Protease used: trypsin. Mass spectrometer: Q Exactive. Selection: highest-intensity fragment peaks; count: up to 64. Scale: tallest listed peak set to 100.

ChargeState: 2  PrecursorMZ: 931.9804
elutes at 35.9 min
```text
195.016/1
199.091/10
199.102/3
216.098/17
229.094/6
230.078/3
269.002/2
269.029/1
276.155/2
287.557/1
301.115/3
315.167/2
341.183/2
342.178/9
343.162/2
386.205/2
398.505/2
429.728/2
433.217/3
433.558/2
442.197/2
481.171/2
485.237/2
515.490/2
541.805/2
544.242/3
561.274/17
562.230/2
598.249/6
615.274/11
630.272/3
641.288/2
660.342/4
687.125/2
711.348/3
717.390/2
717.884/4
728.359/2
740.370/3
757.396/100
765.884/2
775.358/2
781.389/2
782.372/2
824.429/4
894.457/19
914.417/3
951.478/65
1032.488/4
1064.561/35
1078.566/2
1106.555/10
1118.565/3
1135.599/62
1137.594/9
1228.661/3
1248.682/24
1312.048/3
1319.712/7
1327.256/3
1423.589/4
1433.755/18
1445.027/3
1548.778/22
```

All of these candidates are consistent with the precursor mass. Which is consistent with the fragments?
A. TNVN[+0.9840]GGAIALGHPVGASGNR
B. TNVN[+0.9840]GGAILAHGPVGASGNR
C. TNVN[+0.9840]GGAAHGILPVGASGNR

Answer: A, TNVN[+0.9840]GGAIALGHPVGASGNR.

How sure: secure, 99%
Peak assignments:
216.098: b2
230.078: internal-N[+0.9840]GG
301.115: internal-N[+0.9840]GGA
315.167: b3
433.217: y4
544.242: b6
561.274: y6
598.249: b7-NH3
615.274: b7
660.342: y7
717.390: y16^2
728.359: b8
740.370: y8-NH3
757.396: y8
765.884: y17-H2O^2
781.389: b9-H2O
782.372: b9-NH3
824.429: y18^2
894.457: y9
951.478: y10
1064.561: y11
1078.566: a12
1106.555: b12
1118.565: y12-NH3
1135.599: y12
1248.682: y13
1319.712: y14
1433.755: y16
1548.778: y17